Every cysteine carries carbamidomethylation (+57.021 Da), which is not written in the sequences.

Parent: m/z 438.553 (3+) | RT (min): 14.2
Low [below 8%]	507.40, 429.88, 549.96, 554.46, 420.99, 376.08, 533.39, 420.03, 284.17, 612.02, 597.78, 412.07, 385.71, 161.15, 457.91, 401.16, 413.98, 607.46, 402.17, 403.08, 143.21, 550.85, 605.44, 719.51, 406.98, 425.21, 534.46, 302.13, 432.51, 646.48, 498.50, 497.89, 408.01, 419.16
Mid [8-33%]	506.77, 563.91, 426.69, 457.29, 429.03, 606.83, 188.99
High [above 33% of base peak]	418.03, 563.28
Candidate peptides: {"TSLVGHSENNGAK": "99%"}
Formula: C53H88N18O21
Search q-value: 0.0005
Assignments:
| m/z | ion |
|---|---|
| 161.15 | a2 |
| 188.99 | b2 |
| 284.17 | b3-18 |
| 401.16 | b4 |
| 429.03 | y8^2 |
| 457.29 | y9^2 |
| 506.77 | y10^2 |
| 563.28 | y11^2 |
| 597.78 | y12-18^2 |
| 606.83 | y12^2 |

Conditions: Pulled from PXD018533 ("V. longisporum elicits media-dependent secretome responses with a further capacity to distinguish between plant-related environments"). Source organism: Verticillium longisporum. Sample details: strain: Vl43; material: culture supernatant (exoproteome); medium: simulated xylem medium; time: 4 days in test medium after 4 days pre-culture. Proteins were digested with trypsin. The instrument was LTQ Orbitrap Velos, and the fragmentation method was CID. Expect fragment mass errors of up to 0.5 m/z.